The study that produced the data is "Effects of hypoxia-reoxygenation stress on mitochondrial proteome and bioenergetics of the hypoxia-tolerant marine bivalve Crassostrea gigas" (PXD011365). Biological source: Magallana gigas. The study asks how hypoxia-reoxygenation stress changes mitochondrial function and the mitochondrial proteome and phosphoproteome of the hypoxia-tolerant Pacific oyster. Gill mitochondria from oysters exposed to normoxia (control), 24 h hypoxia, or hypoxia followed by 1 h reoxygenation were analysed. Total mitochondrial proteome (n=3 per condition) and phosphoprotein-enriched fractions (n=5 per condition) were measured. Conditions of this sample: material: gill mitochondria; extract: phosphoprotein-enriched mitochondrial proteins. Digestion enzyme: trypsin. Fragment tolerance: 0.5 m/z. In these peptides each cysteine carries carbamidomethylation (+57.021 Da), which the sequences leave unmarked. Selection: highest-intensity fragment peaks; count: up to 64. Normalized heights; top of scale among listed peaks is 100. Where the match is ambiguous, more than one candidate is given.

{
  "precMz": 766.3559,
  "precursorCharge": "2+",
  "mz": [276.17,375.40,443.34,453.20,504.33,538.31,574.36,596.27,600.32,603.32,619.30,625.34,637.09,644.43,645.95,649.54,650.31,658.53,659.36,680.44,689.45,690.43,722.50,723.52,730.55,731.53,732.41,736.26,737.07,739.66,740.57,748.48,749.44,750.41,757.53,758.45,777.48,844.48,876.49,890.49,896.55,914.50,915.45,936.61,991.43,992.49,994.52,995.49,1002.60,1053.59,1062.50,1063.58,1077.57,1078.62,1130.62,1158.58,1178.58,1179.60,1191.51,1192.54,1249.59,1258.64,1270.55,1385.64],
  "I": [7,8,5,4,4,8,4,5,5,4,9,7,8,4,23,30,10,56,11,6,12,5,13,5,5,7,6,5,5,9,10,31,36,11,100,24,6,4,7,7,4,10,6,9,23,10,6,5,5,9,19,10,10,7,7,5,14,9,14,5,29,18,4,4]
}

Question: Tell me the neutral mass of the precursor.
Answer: Result 1530.697 Da; calc: (m/z − 1.00728) × 2.

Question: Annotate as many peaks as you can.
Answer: 375.40 y3 | 538.31 y4 | 914.50 y7 | 1077.57 y8 | 1178.58 y9 | 658.53 y10++ | 994.52 b8 | 1270.55 b10 | 1385.64 b11 | 619.30 y5-H2O | 896.55 y7-H2O | 649.54 y10-H2O++ | 600.32 b5-H2O | 757.53 precursor-H2O++ | 915.45 y7 13C | 1078.62 y8 13C | 1179.60 y9 13C

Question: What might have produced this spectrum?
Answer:
1) SEHTYNYVYLDK (high, 99%)

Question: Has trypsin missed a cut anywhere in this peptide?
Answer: Missed sites: 0.

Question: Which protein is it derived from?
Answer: Uncharacterized protein (A0A8W8IY14), residues 599 to 610; number of other genes with the same peptide: 7.

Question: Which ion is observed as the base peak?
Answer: At m/z 757.53 the ion is precursor-H2O++, which denotes the whole peptide after loss of water.

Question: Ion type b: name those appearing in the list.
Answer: b8, b10 and b11.